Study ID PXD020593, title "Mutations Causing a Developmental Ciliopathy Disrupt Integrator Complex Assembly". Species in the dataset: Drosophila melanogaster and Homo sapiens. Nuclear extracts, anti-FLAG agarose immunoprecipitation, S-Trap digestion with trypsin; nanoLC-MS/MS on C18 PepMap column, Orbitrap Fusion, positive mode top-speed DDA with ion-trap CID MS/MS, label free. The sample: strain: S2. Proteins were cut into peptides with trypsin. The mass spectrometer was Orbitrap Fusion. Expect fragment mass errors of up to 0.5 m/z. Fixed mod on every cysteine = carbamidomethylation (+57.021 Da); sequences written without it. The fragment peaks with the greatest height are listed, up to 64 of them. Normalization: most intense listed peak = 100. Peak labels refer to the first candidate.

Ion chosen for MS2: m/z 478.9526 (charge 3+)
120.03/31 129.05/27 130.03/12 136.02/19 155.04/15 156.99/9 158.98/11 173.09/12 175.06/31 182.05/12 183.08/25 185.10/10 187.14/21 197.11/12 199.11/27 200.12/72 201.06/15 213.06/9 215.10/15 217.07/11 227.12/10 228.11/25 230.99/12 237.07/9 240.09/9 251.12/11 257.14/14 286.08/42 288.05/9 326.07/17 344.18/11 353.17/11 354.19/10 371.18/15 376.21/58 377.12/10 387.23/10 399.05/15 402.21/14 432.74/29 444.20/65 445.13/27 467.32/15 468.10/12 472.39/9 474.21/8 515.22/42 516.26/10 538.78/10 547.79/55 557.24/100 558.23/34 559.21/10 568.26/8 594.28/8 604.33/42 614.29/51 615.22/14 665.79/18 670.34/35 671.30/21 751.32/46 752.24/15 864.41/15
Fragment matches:
| m/z | ion |
|---|---|
| 175.06 | y1+ |
| 288.05 | y2+ |
| 402.21 | y3+ |
| 515.22 | y4+ |
| 614.29 | y5+ |
| 751.32 | y6+ |
| 376.21 | y6++ |
| 864.41 | y7+ |
| 432.74 | y7++ |
| 547.79 | y9++ |
| 604.33 | y10++ |
| 228.11 | b2+ |
| 156.99 | y1-H2O+ |
| 200.12 | a2+ |
| 516.26 | y4+ iso1 |
| 615.22 | y5+ iso1 |
| 752.24 | y6+ iso1 |
Sequence: NLITEIHVLNLR
Assignment confidence: secure, 99%
Modified residues: none; Calculated mass: 1433.8354 Da; Mass error: +0.4 ppm; Backbone bonds with an ion: 9 of 11; Protein match: Gamma-tubulin complex component 4 homolog (Grip75, Q9VKU7); Organism: Drosophila melanogaster; Residues the ladder does not order: N1-L2, T4-E5